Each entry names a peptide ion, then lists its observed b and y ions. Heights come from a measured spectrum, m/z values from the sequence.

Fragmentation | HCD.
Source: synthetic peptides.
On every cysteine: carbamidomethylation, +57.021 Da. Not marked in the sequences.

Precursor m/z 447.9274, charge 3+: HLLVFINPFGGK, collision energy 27
147.113 130 y1
251.150 200 b2
253.142 240 y5^2
261.156 180 y3
310.164 100 y6^2
364.234 160 b3
408.224 220 y4
463.303 519 b4
505.277 719 y5
610.371 999 b5
619.320 500 y6
723.455 230 b6
732.404 60 y7

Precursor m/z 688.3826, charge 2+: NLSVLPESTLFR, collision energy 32
175.119 40 y1
228.134 440 b2
315.166 100 b3
322.187 10 y2
414.235 60 b4
425.227 90 y7^2
435.271 10 y3
481.769 20 y8^2
527.319 30 b5
536.319 10 y4
623.351 80 y5
752.394 30 y6
849.446 999 y7
962.531 370 y8
1061.599 160 y9
1148.631 390 y10

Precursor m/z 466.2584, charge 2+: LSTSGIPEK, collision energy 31
147.113 80 y1
201.123 180 b2
276.155 40 y2
315.676 10 y6^2
366.200 20 y7^2
373.208 999 y3
446.225 20 b5
486.292 40 y4
543.314 130 y5
630.346 240 y6
731.393 370 y7
818.425 330 y8